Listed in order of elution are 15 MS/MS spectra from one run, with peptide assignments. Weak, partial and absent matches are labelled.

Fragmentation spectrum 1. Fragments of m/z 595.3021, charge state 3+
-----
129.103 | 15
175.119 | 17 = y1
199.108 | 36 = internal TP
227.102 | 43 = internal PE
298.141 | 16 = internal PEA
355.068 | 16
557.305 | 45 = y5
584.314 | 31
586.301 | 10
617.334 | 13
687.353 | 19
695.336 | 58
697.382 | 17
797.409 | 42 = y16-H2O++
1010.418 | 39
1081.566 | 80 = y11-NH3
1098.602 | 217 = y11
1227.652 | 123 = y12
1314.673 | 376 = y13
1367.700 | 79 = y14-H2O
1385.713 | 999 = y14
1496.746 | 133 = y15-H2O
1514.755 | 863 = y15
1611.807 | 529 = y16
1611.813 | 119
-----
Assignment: ATPEASEGGATVRPVGER
Confidence in the match: good, 90%
Formula: C73H122N24O28; Matched intensity: 91%

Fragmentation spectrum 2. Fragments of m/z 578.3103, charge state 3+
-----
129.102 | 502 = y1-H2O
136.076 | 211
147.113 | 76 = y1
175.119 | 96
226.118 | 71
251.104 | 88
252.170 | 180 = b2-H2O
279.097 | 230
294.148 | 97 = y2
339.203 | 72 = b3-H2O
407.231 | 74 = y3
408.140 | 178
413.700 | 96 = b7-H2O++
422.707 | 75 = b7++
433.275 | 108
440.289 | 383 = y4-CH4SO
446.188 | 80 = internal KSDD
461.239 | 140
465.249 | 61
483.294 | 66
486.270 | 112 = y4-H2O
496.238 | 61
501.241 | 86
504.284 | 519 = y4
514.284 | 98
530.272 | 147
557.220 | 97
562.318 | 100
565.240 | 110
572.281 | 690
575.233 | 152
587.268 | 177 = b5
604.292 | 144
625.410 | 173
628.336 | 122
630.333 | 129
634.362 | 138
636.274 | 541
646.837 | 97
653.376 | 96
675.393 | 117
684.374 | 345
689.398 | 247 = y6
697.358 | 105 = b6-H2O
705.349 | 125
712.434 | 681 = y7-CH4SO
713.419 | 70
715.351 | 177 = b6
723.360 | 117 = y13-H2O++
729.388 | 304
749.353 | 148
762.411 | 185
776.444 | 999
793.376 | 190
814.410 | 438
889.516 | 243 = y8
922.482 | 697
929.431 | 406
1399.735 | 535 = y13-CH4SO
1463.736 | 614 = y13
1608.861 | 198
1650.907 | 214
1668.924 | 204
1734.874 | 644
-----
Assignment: (+27.99)-LKSDDKELSGKPLM(+15.99)K
Confidence in the match: good, 90%
Formula: C74H129N19O26S; Matched intensity: 35%

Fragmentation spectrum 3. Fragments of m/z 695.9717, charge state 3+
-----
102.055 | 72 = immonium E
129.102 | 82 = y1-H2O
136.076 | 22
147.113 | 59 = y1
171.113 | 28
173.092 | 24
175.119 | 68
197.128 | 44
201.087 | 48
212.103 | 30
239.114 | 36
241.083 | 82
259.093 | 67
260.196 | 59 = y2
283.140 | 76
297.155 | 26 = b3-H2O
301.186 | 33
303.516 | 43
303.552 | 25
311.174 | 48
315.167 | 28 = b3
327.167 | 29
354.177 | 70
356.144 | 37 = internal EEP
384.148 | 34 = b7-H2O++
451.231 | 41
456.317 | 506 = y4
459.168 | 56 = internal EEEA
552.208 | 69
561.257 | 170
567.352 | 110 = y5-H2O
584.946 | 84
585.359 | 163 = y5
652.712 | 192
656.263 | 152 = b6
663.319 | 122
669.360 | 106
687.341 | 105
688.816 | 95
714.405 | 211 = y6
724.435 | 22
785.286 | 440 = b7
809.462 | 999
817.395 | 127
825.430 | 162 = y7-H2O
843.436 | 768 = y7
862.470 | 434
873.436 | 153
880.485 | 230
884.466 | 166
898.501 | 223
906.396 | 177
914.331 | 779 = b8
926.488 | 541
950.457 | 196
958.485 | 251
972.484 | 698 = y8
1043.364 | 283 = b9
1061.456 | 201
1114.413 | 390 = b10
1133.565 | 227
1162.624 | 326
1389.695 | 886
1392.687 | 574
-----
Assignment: KADD(-18.01)DEEEEAEEEEPVIK
Confidence in the match: speculative, 30%
Close rivals: KADDD(-18.01)EEEEAEEEEPVIK (speculative, 30%); KAD(-18.01)DDEEEEAEEEEPVIK (speculative, 15%); KADDDE(-18.01)EEEAEEEEPVIK (speculative, 5%)

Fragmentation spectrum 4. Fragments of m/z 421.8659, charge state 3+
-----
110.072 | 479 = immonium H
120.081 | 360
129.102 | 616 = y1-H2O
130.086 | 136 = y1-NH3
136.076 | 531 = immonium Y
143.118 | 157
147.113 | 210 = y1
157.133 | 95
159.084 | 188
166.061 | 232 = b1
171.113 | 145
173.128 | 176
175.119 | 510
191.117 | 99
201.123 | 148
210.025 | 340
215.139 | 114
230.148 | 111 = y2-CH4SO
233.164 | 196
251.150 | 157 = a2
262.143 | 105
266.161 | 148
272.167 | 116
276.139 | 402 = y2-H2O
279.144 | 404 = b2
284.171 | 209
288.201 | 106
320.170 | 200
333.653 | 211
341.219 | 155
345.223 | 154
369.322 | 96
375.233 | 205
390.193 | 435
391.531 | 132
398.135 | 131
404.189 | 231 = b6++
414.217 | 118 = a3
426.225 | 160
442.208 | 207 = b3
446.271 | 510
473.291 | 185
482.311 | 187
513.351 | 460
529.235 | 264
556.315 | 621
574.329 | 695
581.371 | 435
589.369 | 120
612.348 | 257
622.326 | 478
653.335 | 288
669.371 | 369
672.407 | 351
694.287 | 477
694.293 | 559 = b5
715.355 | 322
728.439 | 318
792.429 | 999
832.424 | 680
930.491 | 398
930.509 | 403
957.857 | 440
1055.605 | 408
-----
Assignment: (+27.99)-HLYHDLYM(+15.99)K
Confidence in the match: fair, 65%

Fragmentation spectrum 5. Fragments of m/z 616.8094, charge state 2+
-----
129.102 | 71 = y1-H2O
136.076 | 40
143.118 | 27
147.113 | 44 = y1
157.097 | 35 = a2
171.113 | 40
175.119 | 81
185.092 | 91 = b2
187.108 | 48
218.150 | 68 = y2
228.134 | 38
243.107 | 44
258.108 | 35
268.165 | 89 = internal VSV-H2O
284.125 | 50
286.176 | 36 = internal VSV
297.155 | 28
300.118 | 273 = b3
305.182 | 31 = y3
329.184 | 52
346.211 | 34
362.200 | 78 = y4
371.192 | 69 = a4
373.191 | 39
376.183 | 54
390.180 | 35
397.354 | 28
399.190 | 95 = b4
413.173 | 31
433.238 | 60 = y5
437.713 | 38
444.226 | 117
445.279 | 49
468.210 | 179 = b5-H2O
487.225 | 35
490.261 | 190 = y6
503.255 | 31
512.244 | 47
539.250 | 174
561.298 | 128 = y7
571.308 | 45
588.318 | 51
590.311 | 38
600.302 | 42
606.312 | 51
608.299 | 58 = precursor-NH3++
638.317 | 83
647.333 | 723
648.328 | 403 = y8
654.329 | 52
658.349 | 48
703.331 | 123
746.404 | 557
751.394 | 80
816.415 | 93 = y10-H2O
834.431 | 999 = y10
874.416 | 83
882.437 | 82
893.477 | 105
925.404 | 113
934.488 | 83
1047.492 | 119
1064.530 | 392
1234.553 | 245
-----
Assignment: (+27.99)-GVDVSVSAGAGSAK
Confidence in the match: good, 85%
Formula: C50H85N15O21; Matched intensity: 42%

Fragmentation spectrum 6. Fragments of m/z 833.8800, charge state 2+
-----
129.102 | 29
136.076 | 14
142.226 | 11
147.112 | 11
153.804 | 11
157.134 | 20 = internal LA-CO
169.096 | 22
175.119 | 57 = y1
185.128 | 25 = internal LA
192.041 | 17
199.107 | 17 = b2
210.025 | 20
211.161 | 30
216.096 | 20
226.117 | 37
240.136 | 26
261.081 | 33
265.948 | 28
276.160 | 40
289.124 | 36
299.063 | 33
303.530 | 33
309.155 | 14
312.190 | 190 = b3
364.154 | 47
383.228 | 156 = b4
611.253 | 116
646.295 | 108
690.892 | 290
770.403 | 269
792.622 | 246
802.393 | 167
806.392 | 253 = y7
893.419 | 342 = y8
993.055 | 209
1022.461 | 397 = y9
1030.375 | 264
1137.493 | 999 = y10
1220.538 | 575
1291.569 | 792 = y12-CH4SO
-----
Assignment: (+27.99)-GILAM(+15.99)DESNATC(+57.02)GKR
Confidence in the match: good, 85%
Formula: C65H111N21O26S2; Matched intensity: 54%

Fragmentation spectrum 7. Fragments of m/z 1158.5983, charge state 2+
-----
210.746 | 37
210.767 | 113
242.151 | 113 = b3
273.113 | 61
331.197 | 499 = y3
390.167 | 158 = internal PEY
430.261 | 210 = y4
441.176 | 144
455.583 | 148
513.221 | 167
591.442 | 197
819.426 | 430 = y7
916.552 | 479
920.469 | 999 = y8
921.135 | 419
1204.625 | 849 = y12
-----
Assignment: VAAVGGGTGEALQAGGVTPEYVPSK with an M+1 precursor
Confidence in the match: good, 90%
Formula: C101H163N27O35; Matched intensity: 65%

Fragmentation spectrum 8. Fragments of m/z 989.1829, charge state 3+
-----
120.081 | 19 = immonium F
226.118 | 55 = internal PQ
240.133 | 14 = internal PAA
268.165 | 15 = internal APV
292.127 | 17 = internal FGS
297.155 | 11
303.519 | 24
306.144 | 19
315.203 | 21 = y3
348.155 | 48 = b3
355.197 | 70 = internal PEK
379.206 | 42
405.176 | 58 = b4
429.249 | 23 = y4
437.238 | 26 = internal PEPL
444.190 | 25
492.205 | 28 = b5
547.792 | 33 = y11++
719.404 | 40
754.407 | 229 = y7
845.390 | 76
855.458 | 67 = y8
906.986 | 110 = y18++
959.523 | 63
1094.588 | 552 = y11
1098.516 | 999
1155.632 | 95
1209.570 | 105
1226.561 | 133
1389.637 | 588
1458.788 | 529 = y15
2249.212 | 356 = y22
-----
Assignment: (+27.99)-TAFGSPQPEPLPEKPAPVPAATPEVNPAK
Confidence in the match: speculative, 35%

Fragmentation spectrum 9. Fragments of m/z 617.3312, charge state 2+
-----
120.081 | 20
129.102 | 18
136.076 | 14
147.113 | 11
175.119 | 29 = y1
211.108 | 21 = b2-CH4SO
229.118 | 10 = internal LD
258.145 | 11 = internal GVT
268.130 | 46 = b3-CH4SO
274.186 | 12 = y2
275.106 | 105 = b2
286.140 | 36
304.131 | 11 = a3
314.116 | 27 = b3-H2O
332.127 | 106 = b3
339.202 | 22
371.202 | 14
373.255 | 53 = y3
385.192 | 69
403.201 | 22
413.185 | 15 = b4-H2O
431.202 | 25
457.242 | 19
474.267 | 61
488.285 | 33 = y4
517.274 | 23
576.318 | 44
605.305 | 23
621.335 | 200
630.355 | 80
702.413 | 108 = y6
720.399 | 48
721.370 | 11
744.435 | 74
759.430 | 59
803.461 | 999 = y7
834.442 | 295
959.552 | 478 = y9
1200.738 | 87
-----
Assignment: (+27.99)-VM(+15.99)GVTTLDVVR
Confidence in the match: good, 85%
Formula: C52H92N14O18S; Matched intensity: 62%

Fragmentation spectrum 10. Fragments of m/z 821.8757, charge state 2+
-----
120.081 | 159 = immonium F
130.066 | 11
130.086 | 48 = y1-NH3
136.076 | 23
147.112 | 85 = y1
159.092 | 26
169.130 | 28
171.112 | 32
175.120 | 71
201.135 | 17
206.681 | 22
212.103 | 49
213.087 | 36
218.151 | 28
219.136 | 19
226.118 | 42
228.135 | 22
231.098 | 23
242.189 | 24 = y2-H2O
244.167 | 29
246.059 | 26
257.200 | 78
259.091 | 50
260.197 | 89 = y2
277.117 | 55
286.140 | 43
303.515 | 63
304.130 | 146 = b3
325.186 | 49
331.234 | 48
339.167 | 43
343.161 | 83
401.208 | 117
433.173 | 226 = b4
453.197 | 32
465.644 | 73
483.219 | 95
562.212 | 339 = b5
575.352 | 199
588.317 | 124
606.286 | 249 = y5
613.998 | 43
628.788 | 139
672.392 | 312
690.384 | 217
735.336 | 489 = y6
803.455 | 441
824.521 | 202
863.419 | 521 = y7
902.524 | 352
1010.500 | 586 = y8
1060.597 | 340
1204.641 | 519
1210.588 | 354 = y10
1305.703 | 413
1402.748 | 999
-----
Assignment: (+27.99)-GAFEEAFKEC(+57.02)GEIK
Confidence in the match: good, 85%
Formula: C72H107N17O25S; Matched intensity: 37%

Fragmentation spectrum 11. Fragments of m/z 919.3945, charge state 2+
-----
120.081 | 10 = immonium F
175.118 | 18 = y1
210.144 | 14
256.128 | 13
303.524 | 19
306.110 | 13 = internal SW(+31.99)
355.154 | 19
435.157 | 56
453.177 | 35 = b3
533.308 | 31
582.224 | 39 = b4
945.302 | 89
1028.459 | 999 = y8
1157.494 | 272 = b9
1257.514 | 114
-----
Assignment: FSW(+31.99)EVEPSYC(+57.02)FQAR
Confidence in the match: tentative, 40%

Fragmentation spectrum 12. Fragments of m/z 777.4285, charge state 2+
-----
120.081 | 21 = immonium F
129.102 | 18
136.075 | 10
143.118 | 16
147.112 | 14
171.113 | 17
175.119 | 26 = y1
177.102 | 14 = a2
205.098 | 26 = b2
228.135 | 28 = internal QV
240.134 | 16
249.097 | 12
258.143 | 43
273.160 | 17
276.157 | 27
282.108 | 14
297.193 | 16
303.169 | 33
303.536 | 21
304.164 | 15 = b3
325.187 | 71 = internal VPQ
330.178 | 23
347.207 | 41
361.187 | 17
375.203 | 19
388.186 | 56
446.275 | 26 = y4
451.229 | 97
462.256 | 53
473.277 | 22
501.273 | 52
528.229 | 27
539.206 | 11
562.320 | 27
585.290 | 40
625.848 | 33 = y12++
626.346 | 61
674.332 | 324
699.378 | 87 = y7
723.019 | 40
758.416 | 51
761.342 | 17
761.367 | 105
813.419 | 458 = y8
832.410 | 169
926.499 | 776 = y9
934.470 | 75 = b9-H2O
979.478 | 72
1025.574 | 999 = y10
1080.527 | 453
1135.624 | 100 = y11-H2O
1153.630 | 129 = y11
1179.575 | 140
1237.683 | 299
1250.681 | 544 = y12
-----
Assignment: FGVPQVIND(-18.01)GVSIAR
Confidence in the match: good, 85%
Formula: C70H112N20O20; Matched intensity: 58%

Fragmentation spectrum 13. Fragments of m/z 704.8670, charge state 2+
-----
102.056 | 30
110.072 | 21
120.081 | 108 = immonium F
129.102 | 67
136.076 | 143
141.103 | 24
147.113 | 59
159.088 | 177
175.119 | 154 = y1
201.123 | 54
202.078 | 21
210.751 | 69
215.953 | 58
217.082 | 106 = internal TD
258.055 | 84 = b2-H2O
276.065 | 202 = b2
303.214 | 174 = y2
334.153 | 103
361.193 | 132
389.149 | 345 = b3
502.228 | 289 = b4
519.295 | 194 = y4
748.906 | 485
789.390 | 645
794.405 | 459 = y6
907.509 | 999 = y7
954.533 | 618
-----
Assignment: (+27.99)-SC(+57.02)LLLQFTDKR
Confidence in the match: good, 90%
Formula: C61H101N17O19S; Matched intensity: 53%

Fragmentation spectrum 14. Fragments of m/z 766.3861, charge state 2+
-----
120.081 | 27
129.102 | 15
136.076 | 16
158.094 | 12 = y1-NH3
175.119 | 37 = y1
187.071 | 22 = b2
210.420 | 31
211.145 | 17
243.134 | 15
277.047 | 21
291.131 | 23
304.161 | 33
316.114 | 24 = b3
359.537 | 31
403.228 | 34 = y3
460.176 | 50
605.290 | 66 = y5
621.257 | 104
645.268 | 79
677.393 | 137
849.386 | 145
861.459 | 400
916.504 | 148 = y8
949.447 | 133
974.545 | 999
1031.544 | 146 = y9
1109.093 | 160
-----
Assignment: ADELADIVVSDIDR with an M+1 precursor
Confidence in the match: firm, 99%
Formula: C64H107N17O26; Matched intensity: 17%

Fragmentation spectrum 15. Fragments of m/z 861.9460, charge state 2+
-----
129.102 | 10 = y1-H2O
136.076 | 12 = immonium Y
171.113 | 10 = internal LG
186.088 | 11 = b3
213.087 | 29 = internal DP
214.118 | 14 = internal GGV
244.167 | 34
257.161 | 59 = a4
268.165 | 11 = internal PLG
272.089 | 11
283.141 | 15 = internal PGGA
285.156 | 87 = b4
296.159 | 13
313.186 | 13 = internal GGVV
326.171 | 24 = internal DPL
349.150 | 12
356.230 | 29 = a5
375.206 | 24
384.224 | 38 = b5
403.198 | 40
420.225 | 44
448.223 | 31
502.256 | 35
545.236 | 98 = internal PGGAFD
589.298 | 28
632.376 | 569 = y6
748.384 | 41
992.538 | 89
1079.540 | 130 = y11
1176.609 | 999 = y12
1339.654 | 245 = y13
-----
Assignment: AGGVVYPGGAFDPLGFAK
Confidence in the match: good, 90%
Formula: C82H119N19O22; Matched intensity: 86%

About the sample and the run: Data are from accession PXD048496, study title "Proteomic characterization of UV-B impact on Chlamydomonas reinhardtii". The sample was taken from Chlamydomonas reinhardtii. Recorded for this sample: material: cells, membrane-enriched pellet; treatment: control (UV-B blocked); time: 16 h; medium: High Salt Medium. Digestion of the proteins employed trypsin. Measured on Q Exactive HF.